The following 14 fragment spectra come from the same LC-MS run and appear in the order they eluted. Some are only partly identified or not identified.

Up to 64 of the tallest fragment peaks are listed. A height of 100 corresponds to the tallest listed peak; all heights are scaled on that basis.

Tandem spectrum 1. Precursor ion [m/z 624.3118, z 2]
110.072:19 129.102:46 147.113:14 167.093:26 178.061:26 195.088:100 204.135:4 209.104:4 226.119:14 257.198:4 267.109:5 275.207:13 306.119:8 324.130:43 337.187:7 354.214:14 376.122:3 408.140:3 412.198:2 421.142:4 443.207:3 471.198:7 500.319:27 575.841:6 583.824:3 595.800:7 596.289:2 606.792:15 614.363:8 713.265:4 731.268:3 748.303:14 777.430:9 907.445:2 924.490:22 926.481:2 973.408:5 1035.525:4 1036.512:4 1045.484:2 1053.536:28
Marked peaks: Imm-H at 110.072, y1-H2O at 129.102, y1 at 147.113, a2 at 167.093, b2 at 195.088, int PQ at 226.119, y2-H2O at 257.198, int HE at 267.109, y2 at 275.207, b3-H2O at 306.119, b3 at 324.130, int PQK at 354.214, a4 at 443.207, b4 at 471.198, y4 at 500.319, y9++ at 595.800, y5 at 614.363, b6 at 748.303, y6 at 777.430, y7 at 924.490, b8 at 973.408, y8-H2O at 1035.525, y8-NH3 at 1036.512, y8 at 1053.536
Call: GHEFYNPQKK (confident)
Protein: mRNA export factor (Rae1, Q8C570) | Position in protein: 341-350 | Taxon: Mus musculus

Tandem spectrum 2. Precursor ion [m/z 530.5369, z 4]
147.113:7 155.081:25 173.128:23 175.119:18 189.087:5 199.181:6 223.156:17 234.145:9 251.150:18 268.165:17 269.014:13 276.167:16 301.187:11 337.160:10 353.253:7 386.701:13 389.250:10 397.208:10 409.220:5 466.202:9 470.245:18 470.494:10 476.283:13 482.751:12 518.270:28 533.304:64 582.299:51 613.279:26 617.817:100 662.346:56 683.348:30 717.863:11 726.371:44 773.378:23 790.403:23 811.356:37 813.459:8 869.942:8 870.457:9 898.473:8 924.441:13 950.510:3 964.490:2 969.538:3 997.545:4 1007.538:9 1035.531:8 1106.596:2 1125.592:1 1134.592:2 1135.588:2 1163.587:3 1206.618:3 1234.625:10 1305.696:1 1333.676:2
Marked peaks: y1 at 147.113, b2 at 155.081, b3 at 268.165, y3 at 301.187, y14-NH3++ at 717.863, y14++ at 726.371, b16-NH3++ at 773.378, y8 at 813.459, y17++ at 869.942, y9 at 950.510, y10 at 1007.538, y11 at 1135.588
Call: GPLLSTVSQTQGHNAAQKGPK (confident)
Protein: Kinesin-like protein (Kifc5b, E9PUA5) | Position in protein: 70-90 | Taxon: Mus musculus
Apparently also in the isolation window: AQHEGVVRGTAGAVQEGSITR, 4+, precursor 531.53. Ions: y1 at 175.119, y2 at 276.167, b3 at 337.160, y3 at 389.250, b4 at 466.202, y4 at 476.283, y5 at 533.304, y6 at 662.346, y7 at 790.403, b10 at 1035.531, b12 at 1163.587, b13 at 1234.625

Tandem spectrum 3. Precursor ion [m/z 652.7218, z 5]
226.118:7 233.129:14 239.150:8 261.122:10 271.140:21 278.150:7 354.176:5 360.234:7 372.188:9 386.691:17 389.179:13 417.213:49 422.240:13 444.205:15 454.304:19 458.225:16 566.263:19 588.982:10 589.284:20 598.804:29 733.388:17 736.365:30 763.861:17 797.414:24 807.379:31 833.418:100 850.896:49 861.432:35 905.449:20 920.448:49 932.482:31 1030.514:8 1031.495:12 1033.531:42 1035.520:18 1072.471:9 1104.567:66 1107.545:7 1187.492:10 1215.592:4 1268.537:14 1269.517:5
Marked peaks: b3-H2O at 226.118, y2 at 278.150, int GLSN at 372.188, int PYQ at 389.179, y8++ at 417.213, y5 at 566.263, y7 at 736.365, y8 at 833.418, y9 at 920.448
Call: AATSEPHPRPEHPKESSLPYQSPGLSNSMK (possible)

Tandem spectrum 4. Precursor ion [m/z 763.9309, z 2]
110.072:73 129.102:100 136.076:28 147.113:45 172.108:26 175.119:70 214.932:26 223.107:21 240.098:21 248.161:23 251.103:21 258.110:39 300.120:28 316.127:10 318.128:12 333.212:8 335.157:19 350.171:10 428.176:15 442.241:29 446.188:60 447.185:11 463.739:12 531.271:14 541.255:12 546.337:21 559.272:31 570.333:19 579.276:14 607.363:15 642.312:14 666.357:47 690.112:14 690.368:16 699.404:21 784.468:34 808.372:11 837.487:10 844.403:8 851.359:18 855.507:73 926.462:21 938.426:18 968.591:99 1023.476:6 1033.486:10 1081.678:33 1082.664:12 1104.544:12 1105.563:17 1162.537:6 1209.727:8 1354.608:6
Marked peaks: Imm-H at 110.072, y1-H2O at 129.102, y1 at 147.113, int EQ-H2O at 240.098, y2 at 248.161, int EQ at 258.110, b3-H2O at 300.120, b3 at 318.128, b4-H2O at 428.176, y4 at 442.241, b4 at 446.188, b5-H2O at 541.255, b5 at 559.272, y5 at 570.333, y7 at 784.468, y8-H2O at 837.487, y8 at 855.507, y9 at 968.591, y10 at 1081.678, y11 at 1209.727
Call: STEQILATLKGHTK (confident)
Protein: Pre-mRNA-processing factor 19 (Prpf19, Q99KP6) | Position in protein: 252-265 | Taxon: Mus musculus

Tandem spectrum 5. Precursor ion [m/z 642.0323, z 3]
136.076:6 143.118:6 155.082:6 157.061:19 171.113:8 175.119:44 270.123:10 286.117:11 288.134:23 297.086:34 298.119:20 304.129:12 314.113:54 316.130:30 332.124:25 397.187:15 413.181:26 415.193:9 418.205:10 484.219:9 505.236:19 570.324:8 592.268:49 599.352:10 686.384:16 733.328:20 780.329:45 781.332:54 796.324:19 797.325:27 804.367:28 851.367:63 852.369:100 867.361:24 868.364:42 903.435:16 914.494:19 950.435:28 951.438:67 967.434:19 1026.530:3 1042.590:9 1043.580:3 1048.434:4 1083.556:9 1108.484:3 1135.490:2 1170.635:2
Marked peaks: y1 at 175.119, b3-H2O at 397.187, b3 at 415.193, b9++ at 570.324, y5 at 599.352, y6 at 686.384, y8 at 914.494, y9 at 1042.590
Call: REEIIIQKEVSPEVVR (probable)
Protein: Zinc finger CCCH domain-containing protein 13 (Zc3h13, E9Q784) | Position in protein: 188-203 | Taxon: Mus musculus

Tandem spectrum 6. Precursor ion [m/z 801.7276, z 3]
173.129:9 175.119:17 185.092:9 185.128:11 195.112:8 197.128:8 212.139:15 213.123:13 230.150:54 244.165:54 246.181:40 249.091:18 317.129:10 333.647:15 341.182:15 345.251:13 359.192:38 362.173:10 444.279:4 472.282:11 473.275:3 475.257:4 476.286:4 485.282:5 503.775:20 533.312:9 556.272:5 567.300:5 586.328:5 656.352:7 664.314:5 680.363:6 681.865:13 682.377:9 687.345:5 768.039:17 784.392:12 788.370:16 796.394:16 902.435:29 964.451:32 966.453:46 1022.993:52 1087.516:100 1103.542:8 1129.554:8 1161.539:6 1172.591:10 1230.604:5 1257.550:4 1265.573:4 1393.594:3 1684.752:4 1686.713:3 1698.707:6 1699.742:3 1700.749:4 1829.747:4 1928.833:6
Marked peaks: y3++ at 173.129, b2-H2O at 212.139, b2-NH3 at 213.123, b2 at 230.150, y2 at 246.181, b3-H2O at 341.182, y3 at 345.251, b3 at 359.192, a4 at 444.279, b4 at 472.282, y4 at 476.286, y5 at 533.312, b11-NH3++ at 687.345, y13++ at 788.370, b16++ at 964.451, y16++ at 966.453, y17++ at 1022.993, y18++ at 1087.516
Call: TKEIEQVYRQDCETFGMVVK (probable)
Protein: Periphilin-1 (Pphln1, Q8K2H1) | Position in protein: 312-331 | Taxon: Mus musculus

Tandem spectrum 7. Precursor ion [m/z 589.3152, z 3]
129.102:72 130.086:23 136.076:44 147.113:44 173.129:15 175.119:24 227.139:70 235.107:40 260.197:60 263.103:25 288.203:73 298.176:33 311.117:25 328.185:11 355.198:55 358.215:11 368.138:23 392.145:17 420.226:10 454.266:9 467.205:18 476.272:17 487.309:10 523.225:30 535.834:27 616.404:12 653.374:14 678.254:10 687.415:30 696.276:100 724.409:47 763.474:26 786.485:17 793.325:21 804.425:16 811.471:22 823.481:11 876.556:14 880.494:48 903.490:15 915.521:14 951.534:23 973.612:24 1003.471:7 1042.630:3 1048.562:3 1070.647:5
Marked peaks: y1-H2O at 129.102, y1-NH3 at 130.086, y1 at 147.113, y2 at 260.197, b2 at 311.117, int PLF at 358.215, b3 at 368.138, b4 at 467.205, y8++ at 487.309, y9++ at 535.834, y5 at 616.404, b6 at 696.276, y6 at 763.474, b7 at 793.325, y7 at 876.556, y8 at 973.612, b9 at 1003.471, y9 at 1070.647
Call: (ac)-MHGVNDPPLFIKDIK (confident)
Protein: SOSS complex subunit B2 (Nabp1, Q8BGW5) | Position in protein: 1-15 | Taxon: Mus musculus

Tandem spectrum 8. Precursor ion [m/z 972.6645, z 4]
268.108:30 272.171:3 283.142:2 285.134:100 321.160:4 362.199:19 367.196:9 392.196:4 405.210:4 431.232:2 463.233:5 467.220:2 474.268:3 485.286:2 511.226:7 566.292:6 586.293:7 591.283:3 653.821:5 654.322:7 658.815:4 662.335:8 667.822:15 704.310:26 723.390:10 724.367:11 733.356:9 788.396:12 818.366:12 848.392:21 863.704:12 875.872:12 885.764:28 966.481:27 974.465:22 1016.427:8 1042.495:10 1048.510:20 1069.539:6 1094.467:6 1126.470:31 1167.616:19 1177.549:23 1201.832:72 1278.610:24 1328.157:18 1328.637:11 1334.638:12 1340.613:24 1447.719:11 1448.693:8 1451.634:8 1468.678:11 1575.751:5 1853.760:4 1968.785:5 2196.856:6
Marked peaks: b2 at 285.134, y6++ at 362.199, y8++ at 463.233, y4-H2O at 485.286, b4 at 511.226, y12++ at 704.310, y6 at 723.390, y14++ at 818.366, y15++ at 875.872, y29+++ at 1126.470, y31+++ at 1201.832
Call: FHPEPYGLEDDQRSMGYDDLDYGMMSDYGTARR (possible)

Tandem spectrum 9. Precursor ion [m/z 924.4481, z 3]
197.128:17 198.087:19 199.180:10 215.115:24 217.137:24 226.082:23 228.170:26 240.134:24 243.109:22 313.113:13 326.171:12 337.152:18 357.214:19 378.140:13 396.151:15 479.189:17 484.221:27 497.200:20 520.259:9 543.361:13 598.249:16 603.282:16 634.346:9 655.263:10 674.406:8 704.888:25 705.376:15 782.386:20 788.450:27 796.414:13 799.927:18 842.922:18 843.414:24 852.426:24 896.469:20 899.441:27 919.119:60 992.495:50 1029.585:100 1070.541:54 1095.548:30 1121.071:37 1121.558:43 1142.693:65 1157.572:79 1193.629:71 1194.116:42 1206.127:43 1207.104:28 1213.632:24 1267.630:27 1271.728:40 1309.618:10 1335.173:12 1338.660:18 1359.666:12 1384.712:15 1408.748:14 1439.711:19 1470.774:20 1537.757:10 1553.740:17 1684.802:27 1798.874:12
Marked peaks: a2 at 198.087, b2 at 226.082, b3 at 313.113, y3 at 337.152, b4-H2O at 396.151, y4 at 484.221, b5-H2O at 497.200, y9++ at 520.259, b6-H2O at 598.249, b7-H2O at 655.263, y7 at 782.386, y11 at 1267.630, y12 at 1338.660, y13 at 1439.711, y14 at 1553.740
Call: (pyro)-QNSTTTGVSVIM(ox)NTALDKEGQIFCSK (probable)
Protein: Serine/threonine-protein kinase DCLK2 (Dclk2, Q6PGN3) | Position in protein: 679-704 | Taxon: Mus musculus

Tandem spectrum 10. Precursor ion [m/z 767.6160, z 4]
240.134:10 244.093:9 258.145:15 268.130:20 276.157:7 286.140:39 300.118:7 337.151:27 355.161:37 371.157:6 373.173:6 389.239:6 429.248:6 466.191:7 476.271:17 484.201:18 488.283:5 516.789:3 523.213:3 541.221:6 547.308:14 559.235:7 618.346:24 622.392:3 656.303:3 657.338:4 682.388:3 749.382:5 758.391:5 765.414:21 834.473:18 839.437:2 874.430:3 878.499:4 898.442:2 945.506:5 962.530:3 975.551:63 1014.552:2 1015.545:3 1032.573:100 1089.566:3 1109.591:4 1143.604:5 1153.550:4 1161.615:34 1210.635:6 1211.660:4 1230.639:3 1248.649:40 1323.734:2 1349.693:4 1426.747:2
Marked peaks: b3 at 244.093, y5 at 622.392, y7 at 834.473, y23+++ at 898.442, y8-NH3 at 945.506, y8 at 962.530, y9 at 1109.591, y20-NH3++ at 1153.550, y10 at 1210.635, y11 at 1323.734, y12 at 1426.747
Call: AGDMELKPFSGEDYTCITFQPDLSKFK (probable)
Protein: DNA topoisomerase 2-alpha (Top2a, Q01320) | Position in protein: 200-226 | Taxon: Mus musculus

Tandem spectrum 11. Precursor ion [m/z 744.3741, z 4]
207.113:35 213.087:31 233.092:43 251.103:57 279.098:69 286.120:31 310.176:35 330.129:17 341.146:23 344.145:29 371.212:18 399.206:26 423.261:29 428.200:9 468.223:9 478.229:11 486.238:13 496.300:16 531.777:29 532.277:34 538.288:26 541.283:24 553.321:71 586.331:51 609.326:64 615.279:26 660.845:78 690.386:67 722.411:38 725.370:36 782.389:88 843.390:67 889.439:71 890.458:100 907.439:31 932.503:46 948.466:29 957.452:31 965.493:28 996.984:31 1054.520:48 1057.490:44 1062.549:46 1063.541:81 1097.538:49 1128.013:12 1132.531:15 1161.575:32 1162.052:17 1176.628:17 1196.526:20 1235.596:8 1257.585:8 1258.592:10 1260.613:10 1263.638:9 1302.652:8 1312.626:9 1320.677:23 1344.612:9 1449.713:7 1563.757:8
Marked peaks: int PGM at 286.120, int DVD at 330.129, int LPGM at 399.206, int PGMLS at 486.238, y4 at 496.300, y9++ at 532.277, b6 at 541.283, y5 at 553.321, int PGMLSE at 615.279, y12++ at 660.845, y6 at 690.386, y13++ at 725.370, y14++ at 782.389, y16++ at 889.439, y8 at 932.503, y9 at 1063.541, y10 at 1176.628, y11 at 1263.638, y12-H2O at 1302.652, b13 at 1312.626, y12 at 1320.677, y13 at 1449.713, y14 at 1563.757
Call: AALPGMLSELDVDVNEGSLMELHGHIAR (probable)
Protein: MKIAA0225 protein (Nup205, Q6ZQG1) | Position in protein: 1742-1769 | Taxon: Mus musculus

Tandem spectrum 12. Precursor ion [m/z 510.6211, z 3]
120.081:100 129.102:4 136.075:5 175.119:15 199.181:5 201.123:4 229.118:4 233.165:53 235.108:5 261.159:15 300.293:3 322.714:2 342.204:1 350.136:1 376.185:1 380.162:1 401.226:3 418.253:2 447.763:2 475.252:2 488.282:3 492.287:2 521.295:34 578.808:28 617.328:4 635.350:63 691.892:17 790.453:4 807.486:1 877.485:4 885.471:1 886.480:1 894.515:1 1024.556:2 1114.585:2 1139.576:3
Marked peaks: Imm-F at 120.081, Imm-Y at 136.075, y1 at 175.119, int LS at 201.123, int ID at 229.118, a2 at 233.165, int FS at 235.108, b2 at 261.159, y5++ at 322.714, int LID at 342.204, int DFS at 350.136, int IDF at 376.185, y3-NH3 at 401.226, y3 at 418.253, y7++ at 447.763, y8++ at 521.295, y9++ at 578.808, y10++ at 635.350, y11++ at 691.892, y6-NH3 at 790.453, y6 at 807.486, y7-NH3 at 877.485, y7 at 894.515, y8-NH3 at 1024.556, y9-NH3 at 1139.576
Call: FLIDFSYLLSRR (confident)
Protein: Histone acetyltransferase KAT6B (Kat6b, Q8BRB7) | Position in protein: 690-701 | Taxon: Mus musculus

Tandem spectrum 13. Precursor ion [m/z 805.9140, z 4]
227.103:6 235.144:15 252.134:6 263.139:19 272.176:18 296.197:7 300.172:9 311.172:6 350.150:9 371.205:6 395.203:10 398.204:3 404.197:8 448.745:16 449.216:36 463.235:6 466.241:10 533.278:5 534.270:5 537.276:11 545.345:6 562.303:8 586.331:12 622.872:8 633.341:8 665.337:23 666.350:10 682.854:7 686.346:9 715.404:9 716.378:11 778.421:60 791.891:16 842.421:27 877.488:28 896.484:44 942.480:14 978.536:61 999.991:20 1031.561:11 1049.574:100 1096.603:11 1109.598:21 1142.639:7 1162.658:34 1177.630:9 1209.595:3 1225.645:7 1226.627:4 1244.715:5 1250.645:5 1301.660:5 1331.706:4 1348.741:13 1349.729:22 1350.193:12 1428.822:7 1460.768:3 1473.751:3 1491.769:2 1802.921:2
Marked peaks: y2 at 272.176, y4-NH3 at 463.235, y10++ at 533.278, y13++ at 682.854, y15++ at 791.891, y16++ at 842.421, y18++ at 942.480, y19++ at 999.991, b11 at 1109.598
Call: GIIRPGSLDAEIDSLTSMLADLDGGRSHAPR (probable)
Protein: Thyroid receptor-interacting protein 6 (Trip6, Q9Z1Y4) | Position in protein: 86-116 | Taxon: Mus musculus
Apparently also in the isolation window: ISLPLPTFSSLNLRETNLESLPLVDTHSK, 4+, precursor 806.19. Ions: y3 at 371.205, y6 at 686.346, y8 at 896.484, y10 at 1096.603, y11 at 1225.645

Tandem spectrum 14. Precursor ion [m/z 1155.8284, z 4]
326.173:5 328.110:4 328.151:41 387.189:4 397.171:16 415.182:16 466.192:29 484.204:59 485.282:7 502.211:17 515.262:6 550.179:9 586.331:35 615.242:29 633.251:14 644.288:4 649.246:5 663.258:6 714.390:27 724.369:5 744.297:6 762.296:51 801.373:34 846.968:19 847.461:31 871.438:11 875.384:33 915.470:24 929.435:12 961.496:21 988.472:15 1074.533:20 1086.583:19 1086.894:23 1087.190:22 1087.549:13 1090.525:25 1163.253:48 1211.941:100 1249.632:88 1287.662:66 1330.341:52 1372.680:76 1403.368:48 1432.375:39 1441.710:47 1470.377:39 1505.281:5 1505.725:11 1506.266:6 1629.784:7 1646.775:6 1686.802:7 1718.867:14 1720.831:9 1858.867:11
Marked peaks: b3 at 328.151, a4 at 387.189, b4-H2O at 397.171, b4 at 415.182, b5-H2O at 484.204, b5 at 502.211, b6-H2O at 615.242, b6 at 633.251, b7-H2O at 744.297, b7 at 762.296, y14++ at 846.968, b8 at 875.384, y24+++ at 915.470, b9 at 988.472, y24++ at 1372.680, y26++ at 1505.281, b27-NH3++ at 1505.725
Call: (ac)-AVDSSMELLFLDTFKHPSAEQSSHIDVVRFPCVVYINEVR (probable)
Protein: Protein virilizer homolog (Virma, A2AIV2) | Position in protein: 2-41 | Taxon: Mus musculus

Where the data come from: organism=Mus musculus. Sample details: material: nuclear extract; extract: GFP-trap immunoprecipitate. Protein cleavage by trypsin. Data were collected with HCD fragmentation on Q Exactive HF-X.